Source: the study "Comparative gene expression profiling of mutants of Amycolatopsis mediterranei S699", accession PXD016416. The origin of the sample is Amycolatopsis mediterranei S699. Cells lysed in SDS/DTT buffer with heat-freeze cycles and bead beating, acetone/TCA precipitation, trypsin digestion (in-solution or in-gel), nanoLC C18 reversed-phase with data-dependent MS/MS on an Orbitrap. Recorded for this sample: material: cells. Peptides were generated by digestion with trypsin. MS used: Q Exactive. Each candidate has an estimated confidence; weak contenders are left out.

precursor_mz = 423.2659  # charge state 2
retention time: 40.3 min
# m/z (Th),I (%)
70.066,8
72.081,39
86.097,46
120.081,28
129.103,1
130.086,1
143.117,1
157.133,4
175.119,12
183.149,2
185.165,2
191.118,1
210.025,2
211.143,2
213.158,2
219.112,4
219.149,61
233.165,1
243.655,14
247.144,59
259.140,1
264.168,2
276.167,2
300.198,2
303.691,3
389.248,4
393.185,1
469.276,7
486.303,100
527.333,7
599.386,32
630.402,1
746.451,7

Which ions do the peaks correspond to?
y1 175.119, y2 276.167, y3 389.248, y4 486.303, y4^2+ 243.655, y5 599.386, y5^2+ 300.198, y6 746.451, b2 247.144, y2-NH3 259.140, y4-NH3 469.276, a2 219.149, internal-IP-CO 183.149, internal-IP 211.143, P immonium 70.066, V immonium 72.081, L/I immonium 86.097, F immonium 120.081

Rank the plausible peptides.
{"VFIPLTR": "99%"}

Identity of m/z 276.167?
It is y2 at m/z 276.167: the last 2 residues (TR), charge 1+.

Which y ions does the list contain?
y1, y2, y3, y4, y5 and y6.

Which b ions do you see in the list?
b2.

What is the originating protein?
FO synthase (fbiC, A0A9R0P3F5), residues 74 to 80.